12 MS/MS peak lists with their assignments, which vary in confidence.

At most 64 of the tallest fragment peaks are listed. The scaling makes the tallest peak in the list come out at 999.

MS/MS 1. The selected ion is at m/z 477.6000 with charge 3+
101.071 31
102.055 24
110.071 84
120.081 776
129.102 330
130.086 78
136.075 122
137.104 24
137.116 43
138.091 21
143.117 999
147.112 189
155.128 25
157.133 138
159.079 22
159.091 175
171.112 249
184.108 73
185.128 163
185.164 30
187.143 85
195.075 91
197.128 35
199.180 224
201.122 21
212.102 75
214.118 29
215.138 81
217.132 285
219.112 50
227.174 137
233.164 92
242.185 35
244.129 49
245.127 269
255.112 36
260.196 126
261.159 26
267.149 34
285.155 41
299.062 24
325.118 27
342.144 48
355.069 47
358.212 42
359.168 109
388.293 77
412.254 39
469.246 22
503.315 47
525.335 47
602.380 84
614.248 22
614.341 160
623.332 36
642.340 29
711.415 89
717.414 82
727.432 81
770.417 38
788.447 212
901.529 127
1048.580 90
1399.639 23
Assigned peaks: 120.08 -> immonium F; 129.10 -> y1-H2O; 130.09 -> y1-NH3; 143.12 -> a2; 147.11 -> y1; 157.13 -> int(LA-CO); 171.11 -> b2; 185.13 -> int(LA); 217.13 -> int(PF-CO); 233.16 -> int(FL-CO); 242.19 -> y2-H2O; 244.13 -> int(DK); 245.13 -> int(PF); 260.20 -> y2; 261.16 -> int(FL); 358.21 -> int(PFL); 388.29 -> y3; 503.32 -> y4; 602.38 -> y5; 717.41 -> y6; 788.45 -> y7; 901.53 -> y8
What it could be:
1. AVN(+0.98)PFLADVDKLK 0.85
2. AVNPFLADVDKLK at M+1 0.10
A deamidated peptide is hard to tell from a heavier isotope of the unmodified one.
Elemental formula: C66H107N15O20 | Protein's organism: Homo sapiens | Neutral mass: 1429.778 Da | Order not fixed by the main ion series: A1-V2, N3-F5

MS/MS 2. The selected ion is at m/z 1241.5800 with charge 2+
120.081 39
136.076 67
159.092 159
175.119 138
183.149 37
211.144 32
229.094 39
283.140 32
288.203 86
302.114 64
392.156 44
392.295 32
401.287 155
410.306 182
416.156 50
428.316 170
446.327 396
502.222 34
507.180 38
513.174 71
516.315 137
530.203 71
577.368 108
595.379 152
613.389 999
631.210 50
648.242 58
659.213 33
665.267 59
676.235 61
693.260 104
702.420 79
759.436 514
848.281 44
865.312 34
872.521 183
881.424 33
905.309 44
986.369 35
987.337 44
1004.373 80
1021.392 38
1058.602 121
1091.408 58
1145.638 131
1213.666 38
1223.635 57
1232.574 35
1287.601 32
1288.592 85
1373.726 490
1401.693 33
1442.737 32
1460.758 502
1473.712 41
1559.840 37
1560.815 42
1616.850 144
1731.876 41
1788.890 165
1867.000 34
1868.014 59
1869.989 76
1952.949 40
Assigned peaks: 136.08 -> immonium Y; 159.09 -> immonium W; 175.12 -> y1; 229.09 -> int(NN); 288.20 -> y2; 302.11 -> b2; 392.16 -> int(NNY); 401.29 -> y3; 416.16 -> b3; 513.17 -> b4-NH3; 516.32 -> y4; 530.20 -> b4; 665.27 -> a5; 676.24 -> b5-NH3; 693.26 -> b5; 702.42 -> y6; 759.44 -> y7; 848.28 -> b7-NH3; 865.31 -> b7; 872.52 -> y8; 905.31 -> b8-NH3; 1004.37 -> b9-NH3; 1058.60 -> y9; 1091.41 -> b10-NH3; 1145.64 -> y10; 1232.57 -> p-NH3++; 1373.73 -> y12; 1442.74 -> y13-H2O; 1460.76 -> y13; 1559.84 -> y14; 1616.85 -> y15; 1731.88 -> y16; 1788.89 -> y17
What it could be:
1. WDNNYGDGVSPMSWIGSVDILR at M+1 0.90
Elemental formula: C110H161N29O35S | Protein's organism: Homo sapiens | Neutral mass: 2481.145 Da (M+1 peak) | Order not fixed by the main ion series: W1-D2, P11-M12, S17-V18

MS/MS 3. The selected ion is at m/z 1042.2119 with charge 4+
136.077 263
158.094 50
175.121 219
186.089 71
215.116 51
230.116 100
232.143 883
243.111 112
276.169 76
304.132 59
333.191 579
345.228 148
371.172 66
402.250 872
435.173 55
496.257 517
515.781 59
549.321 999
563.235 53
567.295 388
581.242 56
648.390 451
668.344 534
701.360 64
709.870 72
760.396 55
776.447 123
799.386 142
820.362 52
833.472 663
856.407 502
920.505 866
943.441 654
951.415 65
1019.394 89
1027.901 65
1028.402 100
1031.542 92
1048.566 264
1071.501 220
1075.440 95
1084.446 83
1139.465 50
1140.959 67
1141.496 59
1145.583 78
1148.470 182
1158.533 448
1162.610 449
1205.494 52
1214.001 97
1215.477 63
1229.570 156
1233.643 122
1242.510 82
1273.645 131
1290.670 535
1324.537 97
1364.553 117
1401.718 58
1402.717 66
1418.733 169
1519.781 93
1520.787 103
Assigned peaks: 136.08 -> immonium Y; 158.09 -> y1-NH3; 175.12 -> y1; 276.17 -> y2; 333.19 -> y3; 496.26 -> y4; 567.30 -> y5; 668.34 -> y6; 799.39 -> y7; 856.41 -> y8; 943.44 -> y9; 1071.50 -> y10; 1141.50 -> y11-NH3; 1158.53 -> y11; 1229.57 -> y12
What it could be:
1. (-17.03)-QERNFDDATMKAGQC(+57.02)VIGLQMGTNKC(+57.02)ASQSGMTAYGTR 0.90
Elemental formula: C169H273N53O60S5 | Protein's organism: Homo sapiens | Neutral mass: 4164.818 Da | Order not fixed by the main ion series: Q1-C26

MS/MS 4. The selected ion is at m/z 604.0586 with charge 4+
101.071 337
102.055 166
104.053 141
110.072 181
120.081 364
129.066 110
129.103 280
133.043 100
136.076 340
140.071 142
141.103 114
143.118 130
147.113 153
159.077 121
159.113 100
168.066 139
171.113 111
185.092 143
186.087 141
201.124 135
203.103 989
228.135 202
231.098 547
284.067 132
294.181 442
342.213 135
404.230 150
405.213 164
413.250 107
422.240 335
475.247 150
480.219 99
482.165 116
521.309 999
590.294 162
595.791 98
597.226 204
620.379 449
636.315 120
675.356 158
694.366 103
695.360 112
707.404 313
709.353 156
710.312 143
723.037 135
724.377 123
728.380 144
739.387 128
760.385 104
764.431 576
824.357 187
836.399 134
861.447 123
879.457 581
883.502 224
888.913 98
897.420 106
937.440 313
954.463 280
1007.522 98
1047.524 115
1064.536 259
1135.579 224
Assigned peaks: 101.07 -> immonium Q; 102.06 -> immonium E; 110.07 -> immonium H; 120.08 -> immonium F; 129.07 -> int(AG); 129.10 -> y1-H2O; 143.12 -> int(VA-CO); 147.11 -> y1; 171.11 -> int(VA); 186.09 -> int(GQ); 203.10 -> a2; 228.14 -> int(IN); 231.10 -> b2; 294.18 -> y2; 404.23 -> y3-H2O; 405.21 -> y3-NH3; 422.24 -> y3; 480.22 -> int(NDHI); 521.31 -> y4; 590.29 -> b10++; 620.38 -> y5; 707.40 -> y6; 728.38 -> y20+++; 764.43 -> y7; 824.36 -> b7; 861.45 -> y8-H2O; 879.46 -> y8; 888.91 -> b17-NH3++; 897.42 -> b17++; 1007.52 -> y9; 1047.52 -> y10-NH3; 1064.54 -> y10; 1135.58 -> y11
What it could be:
1. TENNDHINLKVAGQDGSVVQFK 0.60
2. TENNN(+0.98)HINLKVAGQDGSVVQFK 0.10
3. TENN(+0.98)NHINLKVAGQDGSVVQFK 0.10
4. TEN(+0.98)NNHINLKVAGQDGSVVQFK 0.05
Neutral mass: 2412.205 Da

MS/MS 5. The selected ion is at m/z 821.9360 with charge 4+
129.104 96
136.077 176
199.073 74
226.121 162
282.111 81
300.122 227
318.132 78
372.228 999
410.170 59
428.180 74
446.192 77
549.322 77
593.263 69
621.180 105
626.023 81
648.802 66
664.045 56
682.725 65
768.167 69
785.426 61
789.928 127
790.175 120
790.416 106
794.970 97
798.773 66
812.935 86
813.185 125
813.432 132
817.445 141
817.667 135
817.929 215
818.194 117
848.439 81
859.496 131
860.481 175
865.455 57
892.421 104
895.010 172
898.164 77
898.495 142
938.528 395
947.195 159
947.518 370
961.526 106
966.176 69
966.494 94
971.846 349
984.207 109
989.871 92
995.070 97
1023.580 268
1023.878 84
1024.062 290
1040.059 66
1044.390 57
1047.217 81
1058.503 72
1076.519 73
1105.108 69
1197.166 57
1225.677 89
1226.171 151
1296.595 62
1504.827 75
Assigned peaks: 129.10 -> y1-H2O; 136.08 -> immonium Y; 199.07 -> b2-H2O; 226.12 -> int(PQ); 300.12 -> b3-H2O; 318.13 -> b3; 372.23 -> y3; 428.18 -> b4-H2O; 446.19 -> b4; 593.26 -> b5; 626.02 -> y16+++; 648.80 -> b12++; 682.73 -> y18+++; 794.97 -> y13++; 817.45 -> y22+++; 817.67 -> p-NH3++++; 848.44 -> y7-NH3; 859.50 -> y14++; 865.46 -> y7; 892.42 -> b8; 895.01 -> y15++; 898.16 -> y24+++; 898.50 -> y24+++ 13C; 938.53 -> y16++; 947.20 -> y25+++; 961.53 -> y8-NH3; 971.85 -> b26+++; 989.87 -> y26+++; 995.07 -> y17++; 1023.58 -> y18++; 1058.50 -> b10-H2O; 1076.52 -> b10; 1105.11 -> y19++; 1197.17 -> y21++; 1225.68 -> y22++; 1226.17 -> y22++ 13C; 1296.60 -> b12
What it could be:
1. (+42.01)-SSTQFNKGPSYGLSAEVKNRLLSKYDPQK 0.99
Elemental formula: C145H230N40O47 | Protein's organism: Homo sapiens | Neutral mass: 3283.715 Da | Order not fixed by the main ion series: S1-T3, N6-K7, P9-S10, V17-L22, S23-D26, P27-K29

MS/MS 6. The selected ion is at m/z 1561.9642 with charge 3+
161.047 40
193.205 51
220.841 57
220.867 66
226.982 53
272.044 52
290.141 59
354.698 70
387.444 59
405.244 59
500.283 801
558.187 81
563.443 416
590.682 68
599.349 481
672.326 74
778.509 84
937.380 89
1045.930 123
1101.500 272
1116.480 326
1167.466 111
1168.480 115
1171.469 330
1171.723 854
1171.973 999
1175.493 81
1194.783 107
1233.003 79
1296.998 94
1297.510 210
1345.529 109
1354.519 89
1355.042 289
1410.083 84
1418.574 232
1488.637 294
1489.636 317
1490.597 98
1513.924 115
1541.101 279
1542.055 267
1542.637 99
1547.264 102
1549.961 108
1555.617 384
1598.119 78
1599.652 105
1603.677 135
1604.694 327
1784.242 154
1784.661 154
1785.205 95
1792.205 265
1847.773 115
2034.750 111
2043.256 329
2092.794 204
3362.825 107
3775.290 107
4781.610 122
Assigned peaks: 500.28 -> y5; 599.35 -> y6; 672.33 -> b5; 1045.93 -> b17++; 1101.50 -> y10; 1116.48 -> b9; 1297.00 -> b21++; 1297.51 -> b21++ 13C; 1345.53 -> b22-H2O++; 1354.52 -> b22++; 1418.57 -> y24++; 1488.64 -> b12; 1489.64 -> b12 13C; 1541.10 -> b25++; 1555.62 -> p-H2O+++; 1598.12 -> y27++; 1603.68 -> b13; 1604.69 -> b13 13C; 1847.77 -> b15
What it could be:
1. RKEEEEAEDKEDDEDKDEDEEDEEDKEEDEEEDVPGQAK at M+1 0.90
Elemental formula: C184H280N48O95 | Protein's organism: Homo sapiens | Neutral mass: 4682.871 Da (M+1 peak) | Order not fixed by the main ion series: R1-E5, E6-D9, K10-D12, E14-D15, K16-D17, E18-E21, E23-D25, K26-D29, E30-D33, P35-K39

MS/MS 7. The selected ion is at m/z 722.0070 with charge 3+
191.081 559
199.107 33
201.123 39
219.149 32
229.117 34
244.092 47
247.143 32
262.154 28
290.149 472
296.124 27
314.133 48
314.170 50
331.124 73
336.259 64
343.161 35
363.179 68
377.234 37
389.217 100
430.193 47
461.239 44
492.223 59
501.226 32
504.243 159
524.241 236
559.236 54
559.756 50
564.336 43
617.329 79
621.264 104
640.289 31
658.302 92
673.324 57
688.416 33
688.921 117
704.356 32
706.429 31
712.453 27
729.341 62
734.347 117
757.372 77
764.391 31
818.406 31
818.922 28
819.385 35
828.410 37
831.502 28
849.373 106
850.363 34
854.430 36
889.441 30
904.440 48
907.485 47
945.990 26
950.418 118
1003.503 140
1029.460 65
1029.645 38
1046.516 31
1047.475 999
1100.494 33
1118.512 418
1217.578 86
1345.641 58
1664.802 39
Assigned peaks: 191.08 -> b1; 199.11 -> int(PT); 201.12 -> int(LS); 229.12 -> int(DL); 244.09 -> int(DQ); 262.15 -> a2; 290.15 -> b2; 296.12 -> int(PTD-H2O); 314.13 -> int(PTD); 314.17 -> int(VVD); 331.12 -> int(SDQ); 343.16 -> int(DQV); 363.18 -> y3; 389.22 -> b3; 430.19 -> int(SDQV); 492.22 -> y4; 504.24 -> b4; 524.24 -> y9++; 559.76 -> y10++; 617.33 -> b5; 621.26 -> y5; 673.32 -> y12++; 704.36 -> b6; 734.35 -> y6; 819.39 -> b7; 849.37 -> y7; 950.42 -> y8; 1029.46 -> y9-H2O; 1046.52 -> b9; 1047.48 -> y9; 1100.49 -> y10-H2O; 1118.51 -> y10; 1217.58 -> y11; 1345.64 -> y12
What it could be:
1. (+43.01)-FVVDLSDQVAPTDIEEGMR 0.99
Elemental formula: C92H146N24O34S | Protein's organism: Homo sapiens | Neutral mass: 2162.999 Da | Order not fixed by the main ion series: G17-R19

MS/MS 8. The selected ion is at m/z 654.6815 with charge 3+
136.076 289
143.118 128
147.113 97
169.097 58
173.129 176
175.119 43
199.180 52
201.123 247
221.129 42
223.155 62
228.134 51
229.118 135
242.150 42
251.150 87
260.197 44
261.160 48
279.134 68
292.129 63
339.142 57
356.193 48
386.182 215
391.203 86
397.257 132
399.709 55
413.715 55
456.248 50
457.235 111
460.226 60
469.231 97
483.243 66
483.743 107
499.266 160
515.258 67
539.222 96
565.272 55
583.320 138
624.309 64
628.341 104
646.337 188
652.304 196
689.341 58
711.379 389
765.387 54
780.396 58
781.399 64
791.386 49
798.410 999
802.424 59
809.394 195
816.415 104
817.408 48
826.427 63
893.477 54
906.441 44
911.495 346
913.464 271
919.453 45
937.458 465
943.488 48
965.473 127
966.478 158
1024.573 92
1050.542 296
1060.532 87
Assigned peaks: 136.08 -> immonium Y; 147.11 -> y1; 173.13 -> int(LS-CO); 201.12 -> int(LS); 221.13 -> a2; 223.16 -> int(HI-CO); 242.15 -> int(QL); 251.15 -> int(HI); 260.20 -> y2; 261.16 -> int(IF); 292.13 -> int(YQ); 356.19 -> y7++; 386.18 -> b3; 397.26 -> y3; 399.71 -> y8++; 456.25 -> y9++; 460.23 -> b7-H2O++; 469.23 -> b7++; 499.27 -> b4; 583.32 -> y5; 646.34 -> b5; 711.38 -> y7; 780.40 -> y8-H2O; 781.40 -> a6; 791.39 -> b6-H2O; 798.41 -> y8; 809.39 -> b6; 893.48 -> y9-H2O; 911.50 -> y9; 919.45 -> b7-H2O; 937.46 -> b7; 1024.57 -> y10; 1050.54 -> b8
What it could be:
1. TFHIFYQLLSGAGEHLK at M+1 0.90
Elemental formula: C93H137N23O24 | Protein's organism: Homo sapiens | Neutral mass: 1961.023 Da (M+1 peak) | Order not fixed by the main ion series: T1-H3, G11-A12, G13-E14

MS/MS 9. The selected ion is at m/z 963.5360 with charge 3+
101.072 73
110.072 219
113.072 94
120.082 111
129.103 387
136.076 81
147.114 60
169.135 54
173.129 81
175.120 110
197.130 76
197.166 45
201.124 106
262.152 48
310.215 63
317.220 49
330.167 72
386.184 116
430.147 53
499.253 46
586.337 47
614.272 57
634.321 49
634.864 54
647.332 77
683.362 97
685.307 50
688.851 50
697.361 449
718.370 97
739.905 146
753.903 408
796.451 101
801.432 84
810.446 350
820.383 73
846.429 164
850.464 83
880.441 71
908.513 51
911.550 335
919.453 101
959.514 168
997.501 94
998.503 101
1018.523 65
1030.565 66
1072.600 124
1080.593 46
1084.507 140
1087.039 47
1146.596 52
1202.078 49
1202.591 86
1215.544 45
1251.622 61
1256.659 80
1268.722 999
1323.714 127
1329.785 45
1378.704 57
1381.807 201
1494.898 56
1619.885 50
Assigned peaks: 101.07 -> immonium Q; 110.07 -> immonium H; 169.14 -> int(PV-CO); 173.13 -> int(IS-CO); 175.12 -> y1; 197.13 -> int(PV); 201.12 -> int(IS); 310.22 -> int(LPV); 586.34 -> y10++; 634.86 -> y11++; 647.33 -> y5; 688.85 -> b13-NH3++; 697.36 -> b13++; 718.37 -> y6; 753.90 -> b14++; 810.45 -> b15++; 846.43 -> y7; 850.46 -> b16-NH3++; 908.51 -> b17++; 959.51 -> y8; 1030.57 -> b10; 1072.60 -> y9; 1080.59 -> y19++; 1256.66 -> b12; 1268.72 -> y11; 1323.71 -> y24++; 1381.81 -> y12; 1494.90 -> y13; 1619.89 -> b15
What it could be:
1. KISASLQSQSPEHLLPVLIQAAQLC(+57.02)R at M+1 0.90
Elemental formula: C126H215N37O38S | Protein's organism: Homo sapiens | Neutral mass: 2887.586 Da (M+1 peak) | Order not fixed by the main ion series: K1-I2, S3-Q7, S8-S10, P11-E12, A22-C25

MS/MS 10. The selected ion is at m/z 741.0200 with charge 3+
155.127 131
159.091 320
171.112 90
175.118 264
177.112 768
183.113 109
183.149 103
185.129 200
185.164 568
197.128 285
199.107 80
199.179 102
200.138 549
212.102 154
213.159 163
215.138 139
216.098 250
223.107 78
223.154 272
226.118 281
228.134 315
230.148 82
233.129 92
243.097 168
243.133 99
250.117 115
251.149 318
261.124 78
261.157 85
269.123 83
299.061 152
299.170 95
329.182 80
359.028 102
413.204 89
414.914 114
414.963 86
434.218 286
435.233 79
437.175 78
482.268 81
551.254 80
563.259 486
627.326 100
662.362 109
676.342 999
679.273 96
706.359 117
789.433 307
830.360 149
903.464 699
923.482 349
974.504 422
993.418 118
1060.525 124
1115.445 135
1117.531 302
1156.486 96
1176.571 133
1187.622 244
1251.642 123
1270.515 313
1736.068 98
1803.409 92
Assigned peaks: 175.12 -> y1; 212.10 -> int(GGP); 216.10 -> a3; 269.12 -> int(GPN); 299.17 -> int(NLA); 434.22 -> y3; 437.18 -> b5-H2O; 563.26 -> y4; 676.34 -> y5; 679.27 -> int(PEHNSN); 789.43 -> y6; 903.46 -> y7; 974.50 -> y8; 1115.45 -> b11-H2O
What it could be:
1. EGGPNPEHNSNLANILEVC(+57.02)R at M+1 0.90
Elemental formula: C91H146N30O33S | Protein's organism: Homo sapiens | Neutral mass: 2220.038 Da (M+1 peak) | Order not fixed by the main ion series: E1-L12, V18-C19

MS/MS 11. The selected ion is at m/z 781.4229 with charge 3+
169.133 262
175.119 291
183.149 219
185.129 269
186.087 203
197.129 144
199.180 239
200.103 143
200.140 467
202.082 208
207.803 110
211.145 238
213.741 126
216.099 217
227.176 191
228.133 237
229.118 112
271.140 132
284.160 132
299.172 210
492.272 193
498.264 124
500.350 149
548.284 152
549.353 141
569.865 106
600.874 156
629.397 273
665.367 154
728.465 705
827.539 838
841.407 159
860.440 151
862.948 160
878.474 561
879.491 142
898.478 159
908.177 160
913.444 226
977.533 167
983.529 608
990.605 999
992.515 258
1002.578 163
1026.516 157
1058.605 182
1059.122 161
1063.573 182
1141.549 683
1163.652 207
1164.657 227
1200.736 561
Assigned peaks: 175.12 -> y1; 202.08 -> b2; 500.35 -> y4; 600.87 -> y10++; 629.40 -> y5; 728.47 -> y6; 827.54 -> y7; 913.44 -> b9; 990.61 -> y8; 1026.52 -> b10; 1141.55 -> b11; 1200.74 -> y10
What it could be:
1. SNVKPNSGELDPLYVVEVLLR at M+1 0.90
Elemental formula: C105H173N27O33 | Protein's organism: Homo sapiens | Neutral mass: 2341.247 Da (M+1 peak) | Order not fixed by the main ion series: S1-N2, V3-E9, P12-L13, V18-L20

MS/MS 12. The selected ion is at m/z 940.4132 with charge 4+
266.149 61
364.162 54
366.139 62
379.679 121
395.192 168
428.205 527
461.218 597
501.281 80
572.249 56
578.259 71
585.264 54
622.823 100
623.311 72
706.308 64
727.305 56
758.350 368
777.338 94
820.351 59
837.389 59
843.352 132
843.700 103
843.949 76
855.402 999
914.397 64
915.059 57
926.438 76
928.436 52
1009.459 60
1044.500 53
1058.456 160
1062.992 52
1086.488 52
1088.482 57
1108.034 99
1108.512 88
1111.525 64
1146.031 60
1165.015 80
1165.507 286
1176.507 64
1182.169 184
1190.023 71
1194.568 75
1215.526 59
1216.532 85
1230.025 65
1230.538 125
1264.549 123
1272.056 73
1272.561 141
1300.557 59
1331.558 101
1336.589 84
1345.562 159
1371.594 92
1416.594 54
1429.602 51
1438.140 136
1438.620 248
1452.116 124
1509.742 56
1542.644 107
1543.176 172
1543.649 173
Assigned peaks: 266.15 -> int(APP); 364.16 -> y3; 379.68 -> y7++; 395.19 -> int(PPAE); 428.21 -> b8++; 461.22 -> y4; 572.25 -> y5-H2O; 578.26 -> b10++; 706.31 -> y13-H2O++; 758.35 -> y7; 837.39 -> b8-H2O; 855.40 -> b8; 926.44 -> y9; 1058.46 -> y28+++; 1086.49 -> y10; 1165.02 -> b20++; 1165.51 -> b20++ 13C; 1182.17 -> y31+++; 1215.53 -> y11; 1216.53 -> y11 13C; 1272.06 -> b22++; 1272.56 -> b22++ 13C; 1336.59 -> b23++; 1416.59 -> b24++; 1429.60 -> y13; 1452.12 -> b25++
What it could be:
1. NVPNC(+57.02)GRGYHLNEEGTRC(+57.02)VDVDEC(+57.02)APPAEPC(+57.02)GK at M+1 0.90
Elemental formula: C152H237N49O55S4 | Protein's organism: Homo sapiens | Neutral mass: 3757.624 Da (M+1 peak) | Order not fixed by the main ion series: N1-V2, P3-C5, G6-G8, Y9-H10, L11-D20, V21-D22, P27-E29, C31-K33

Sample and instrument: The specimen is from Homo sapiens. The peptides result from digestion with trypsin. Fragmentation: HCD.